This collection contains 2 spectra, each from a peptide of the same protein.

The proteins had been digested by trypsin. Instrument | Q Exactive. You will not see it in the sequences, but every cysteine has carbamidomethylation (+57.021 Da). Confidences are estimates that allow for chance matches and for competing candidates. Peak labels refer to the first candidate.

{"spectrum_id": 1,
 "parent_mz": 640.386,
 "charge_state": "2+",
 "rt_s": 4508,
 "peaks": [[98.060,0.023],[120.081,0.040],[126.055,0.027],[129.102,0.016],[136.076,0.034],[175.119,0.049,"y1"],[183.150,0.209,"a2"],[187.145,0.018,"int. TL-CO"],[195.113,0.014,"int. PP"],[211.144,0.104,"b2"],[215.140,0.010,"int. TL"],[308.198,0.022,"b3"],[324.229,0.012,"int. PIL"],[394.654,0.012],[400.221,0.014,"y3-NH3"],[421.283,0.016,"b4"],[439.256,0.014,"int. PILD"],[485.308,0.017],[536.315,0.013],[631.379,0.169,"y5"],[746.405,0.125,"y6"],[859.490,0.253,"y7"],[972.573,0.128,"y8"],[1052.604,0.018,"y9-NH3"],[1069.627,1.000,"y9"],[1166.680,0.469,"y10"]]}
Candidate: LPPILDTLLER
Confidence: 0.99

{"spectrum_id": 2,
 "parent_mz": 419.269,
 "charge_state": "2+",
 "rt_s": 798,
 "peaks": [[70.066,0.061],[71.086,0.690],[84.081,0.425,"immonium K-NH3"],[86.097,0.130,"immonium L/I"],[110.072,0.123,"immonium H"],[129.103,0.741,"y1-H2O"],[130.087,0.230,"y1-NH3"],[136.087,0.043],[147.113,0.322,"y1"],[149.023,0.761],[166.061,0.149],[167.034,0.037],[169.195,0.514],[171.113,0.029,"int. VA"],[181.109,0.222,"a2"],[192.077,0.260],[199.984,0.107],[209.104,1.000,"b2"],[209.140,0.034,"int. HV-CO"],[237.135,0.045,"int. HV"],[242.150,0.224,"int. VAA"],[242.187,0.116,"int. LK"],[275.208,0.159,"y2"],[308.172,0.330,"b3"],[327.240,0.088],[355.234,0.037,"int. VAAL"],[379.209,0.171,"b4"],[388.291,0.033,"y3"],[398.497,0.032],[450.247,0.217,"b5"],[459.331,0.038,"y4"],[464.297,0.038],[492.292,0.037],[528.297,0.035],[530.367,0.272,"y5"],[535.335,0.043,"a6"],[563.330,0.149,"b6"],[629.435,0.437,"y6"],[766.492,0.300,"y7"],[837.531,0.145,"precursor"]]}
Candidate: AHVAALKK
Confidence: 0.99

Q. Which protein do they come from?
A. YicC family protein (FUT82_03160, A0A0B7GYT1, Treponema phagedenis).

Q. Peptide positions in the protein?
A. LPPILDTLLER (130-140), AHVAALKK (224-231).

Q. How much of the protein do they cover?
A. The peptides cover 19 of the 288 residues, i.e. 7%.